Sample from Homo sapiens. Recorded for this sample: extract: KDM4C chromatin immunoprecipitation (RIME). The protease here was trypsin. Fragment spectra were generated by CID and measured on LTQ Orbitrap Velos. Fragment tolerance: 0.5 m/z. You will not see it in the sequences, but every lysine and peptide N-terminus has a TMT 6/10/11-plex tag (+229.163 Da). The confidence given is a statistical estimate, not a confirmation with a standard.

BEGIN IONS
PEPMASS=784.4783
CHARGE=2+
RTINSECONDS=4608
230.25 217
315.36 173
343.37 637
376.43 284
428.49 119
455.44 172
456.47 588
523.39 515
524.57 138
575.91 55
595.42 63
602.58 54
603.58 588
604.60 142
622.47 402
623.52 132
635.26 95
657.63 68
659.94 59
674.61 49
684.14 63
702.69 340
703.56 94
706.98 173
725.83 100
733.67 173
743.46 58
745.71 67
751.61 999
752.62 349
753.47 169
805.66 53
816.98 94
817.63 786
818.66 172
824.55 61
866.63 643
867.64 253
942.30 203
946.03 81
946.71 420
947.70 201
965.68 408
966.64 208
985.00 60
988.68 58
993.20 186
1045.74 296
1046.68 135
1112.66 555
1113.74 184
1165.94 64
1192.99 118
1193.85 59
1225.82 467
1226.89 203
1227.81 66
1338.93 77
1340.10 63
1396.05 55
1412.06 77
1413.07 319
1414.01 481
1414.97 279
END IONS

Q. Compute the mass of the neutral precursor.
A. The value is 1566.942 Da, the product of (m/z − 1.00728) and 2.

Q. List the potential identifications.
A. IIFVDEVFK [99%]

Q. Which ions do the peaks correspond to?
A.
ion	m/z
a1	315.36
b1	343.37
y1	376.43
a2	428.49
b2	456.47
y2	523.39
y2 isotope	524.57
b3	603.58
b3 isotope	604.60
y3	622.47
y3 isotope	623.52
a4	674.61
b4	702.69
b4 isotope	703.56
y4	751.61
y4 isotope	752.62
b5	817.63
b5 isotope	818.66
y5	866.63
y5 isotope	867.64
b6	946.71
y6	965.68
y6 isotope	966.64
b7	1045.74
b7 isotope	1046.68
y7	1112.66
y7 isotope	1113.74
y8	1225.82
y8 isotope	1226.89

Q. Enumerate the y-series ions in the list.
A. y1, y2, y3, y4, y5, y6, y7 and y8.